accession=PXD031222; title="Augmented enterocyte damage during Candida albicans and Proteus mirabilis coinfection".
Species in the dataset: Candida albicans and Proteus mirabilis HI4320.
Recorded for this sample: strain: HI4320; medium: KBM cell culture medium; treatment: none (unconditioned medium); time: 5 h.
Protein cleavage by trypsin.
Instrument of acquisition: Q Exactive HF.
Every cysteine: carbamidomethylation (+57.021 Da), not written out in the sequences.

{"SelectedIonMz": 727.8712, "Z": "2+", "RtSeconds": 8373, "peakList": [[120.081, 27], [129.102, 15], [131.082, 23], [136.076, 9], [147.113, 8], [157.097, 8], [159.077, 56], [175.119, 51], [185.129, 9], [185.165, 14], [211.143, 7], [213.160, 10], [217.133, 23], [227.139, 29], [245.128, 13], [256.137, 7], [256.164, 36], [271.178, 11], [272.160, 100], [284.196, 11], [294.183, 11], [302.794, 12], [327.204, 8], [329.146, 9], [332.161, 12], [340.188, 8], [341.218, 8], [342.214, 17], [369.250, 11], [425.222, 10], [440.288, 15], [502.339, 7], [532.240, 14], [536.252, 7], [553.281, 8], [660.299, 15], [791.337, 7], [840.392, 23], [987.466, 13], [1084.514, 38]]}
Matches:
1. SALVPFSAEQMFK (high, 99%)
Mods: none
Molecular formula: C67H103N15O19S
Monoisotopic mass: 1453.7275 Da
Share of listed intensity explained: 65%
Cleavages seen: 9 of 12
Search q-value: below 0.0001
Protein match: Coenzyme Q-binding protein COQ10 START domain-containing protein (PMI1905, B4F064)
Order not fixed by the main ion series: S1-A2, S7-E9
Labelled peaks: 120.081 = Imm-F | 129.102 = y1-H2O | 131.082 = a2 | 147.113 = y1 | 159.077 = b2 | 185.129 = internal AL | 185.165 = internal LV-CO | 213.160 = internal LV | 217.133 = internal PF-CO | 245.128 = internal PF | 272.160 = b3 | 284.196 = internal ALV | 294.183 = y2 | 329.146 = internal AEQ | 332.161 = internal PFS | 425.222 = y3 | 532.240 = internal PFSAE | 536.252 = y4-NH3 | 553.281 = y4 | 660.299 = internal PFSAEQ | 840.392 = y7 | 987.466 = y8 | 1084.514 = y9